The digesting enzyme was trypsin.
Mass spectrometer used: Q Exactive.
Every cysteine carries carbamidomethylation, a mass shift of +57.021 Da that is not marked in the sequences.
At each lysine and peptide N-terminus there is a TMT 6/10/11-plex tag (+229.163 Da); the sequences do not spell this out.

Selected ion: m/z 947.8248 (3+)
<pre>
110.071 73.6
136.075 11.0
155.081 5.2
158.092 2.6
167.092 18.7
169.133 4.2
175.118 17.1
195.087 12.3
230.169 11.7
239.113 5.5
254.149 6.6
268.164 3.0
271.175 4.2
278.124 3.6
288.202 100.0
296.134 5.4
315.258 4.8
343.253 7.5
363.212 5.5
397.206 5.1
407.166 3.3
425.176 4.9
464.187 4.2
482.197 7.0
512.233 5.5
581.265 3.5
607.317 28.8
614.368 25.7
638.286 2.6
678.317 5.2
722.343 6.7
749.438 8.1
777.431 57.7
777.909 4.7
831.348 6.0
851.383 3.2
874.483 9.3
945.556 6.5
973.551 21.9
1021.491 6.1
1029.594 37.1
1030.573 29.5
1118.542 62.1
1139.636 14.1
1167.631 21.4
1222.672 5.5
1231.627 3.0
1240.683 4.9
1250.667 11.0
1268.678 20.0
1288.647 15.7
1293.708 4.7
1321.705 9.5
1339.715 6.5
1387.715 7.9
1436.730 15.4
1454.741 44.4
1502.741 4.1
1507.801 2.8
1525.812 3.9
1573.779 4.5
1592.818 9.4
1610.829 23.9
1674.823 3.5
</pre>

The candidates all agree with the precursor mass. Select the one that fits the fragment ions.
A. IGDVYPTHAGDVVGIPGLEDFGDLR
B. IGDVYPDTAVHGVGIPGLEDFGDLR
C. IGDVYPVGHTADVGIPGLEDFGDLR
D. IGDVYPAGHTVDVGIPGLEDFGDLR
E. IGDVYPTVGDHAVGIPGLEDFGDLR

Select C (IGDVYPVGHTADVGIPGLEDFGDLR). Matched fragment ions of the b and y series: 16 for A, 16 for B, 24 for C, 18 for D and 16 for E.

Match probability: 0.99
Assignments:
- y1, 175.12
- y2, 288.20
- y5, 607.32
- y6, 722.34
- y7, 851.38
- y9, 1021.49
- y10, 1118.54
- y11, 1231.63
- y12, 1288.65
- y13, 1387.72
- y14, 1502.74
- y15, 1573.78
- y16, 1674.82
- b1, 343.25
- b4, 614.37
- b5, 777.43
- b6, 874.48
- b7, 973.55
- b8, 1030.57
- b9, 1167.63
- b10, 1268.68
- b11, 1339.72
- b12, 1454.74
- b14, 1610.83
- y1-17, 158.09
- y2-17, 271.18
- b10-18, 1250.67
- b11-18, 1321.71
- b12-18, 1436.73
- b14-18, 1592.82
- a1, 315.26
- a5, 749.44
- a7, 945.56
- a9, 1139.64
- a10, 1240.68
- int(PG), 155.08
- int(GH-28), 167.09
- int(GH), 195.09
- int(HT), 239.11
- int(PVG), 254.15
- int(GIP), 268.16
- int(GHT-18), 278.12
- int(GHT), 296.13
- int(PGLE), 397.21
- int(HTAD), 425.18
- int(PGLED), 512.23
- imm H, 110.07
- imm Y, 136.08
- tag ion, 230.17